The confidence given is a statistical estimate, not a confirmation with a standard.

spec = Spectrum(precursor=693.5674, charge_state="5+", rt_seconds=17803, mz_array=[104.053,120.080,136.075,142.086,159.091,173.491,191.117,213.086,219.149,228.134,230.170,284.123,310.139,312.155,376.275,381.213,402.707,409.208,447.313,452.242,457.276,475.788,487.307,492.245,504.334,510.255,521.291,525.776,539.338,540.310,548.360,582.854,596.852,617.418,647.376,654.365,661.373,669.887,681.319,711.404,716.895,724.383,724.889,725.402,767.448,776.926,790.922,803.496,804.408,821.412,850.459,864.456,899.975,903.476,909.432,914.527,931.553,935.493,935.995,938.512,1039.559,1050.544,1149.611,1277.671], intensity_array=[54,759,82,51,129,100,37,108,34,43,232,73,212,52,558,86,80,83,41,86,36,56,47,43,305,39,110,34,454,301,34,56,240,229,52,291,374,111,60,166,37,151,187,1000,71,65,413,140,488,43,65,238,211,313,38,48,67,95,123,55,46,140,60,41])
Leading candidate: (tmt)-FSK(tmt)EEIEQMFAAFPPDVTGNLDYK(tmt) (secure)
Mods: a TMT 6/10/11-plex tag on the N-terminus, a TMT 6/10/11-plex tag on K3 and a TMT 6/10/11-plex tag on K24
Chemical formula: C151[13C]12H246N31[15N]3O46S
Calculated mass: 3462.7990 Da
Explained intensity: 66%
Cleavages seen: 16 of 23
Measured neutral mass: 3462.801 Da
Residues whose order the peaks leave open: F1-E4, P14-V17, G19-N20
Matched peaks: 104.05 = imm. M, 120.08 = imm. F, 136.08 = imm. Y, 213.09 = internal PD, 228.13 = internal NL, 230.17 = cleaved tag, 310.14 = internal PPD, 312.16 = internal PDV, 376.28 = y1, 409.21 = internal PPDV, 475.79 = b4 2+, 487.31 = internal K(tmt)E, 510.26 = internal PPDVT, 539.34 = y2, 540.31 = b5 2+, 596.85 = b6 2+, 654.37 = y3, 661.37 = b7 2+, 716.90 = b8-NH3 2+, 724.38 = y11 2+, 724.89 = y11 2+ 13C, 725.40 = b8 2+, 767.45 = y4, 790.92 = b9 2+, 864.46 = b10 2+, 899.98 = b11 2+, 935.49 = b12 2+, 936.00 = b12 2+ 13C, 938.51 = y6, 1039.56 = y7

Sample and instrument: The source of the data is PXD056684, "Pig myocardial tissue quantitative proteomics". Species sampled: Sus scrofa domesticus. Sample conditions: strain: Large White; material: myocardial tissue. Digestion protease: trypsin. Mass spectrometer Orbitrap Fusion, fragmentation HCD.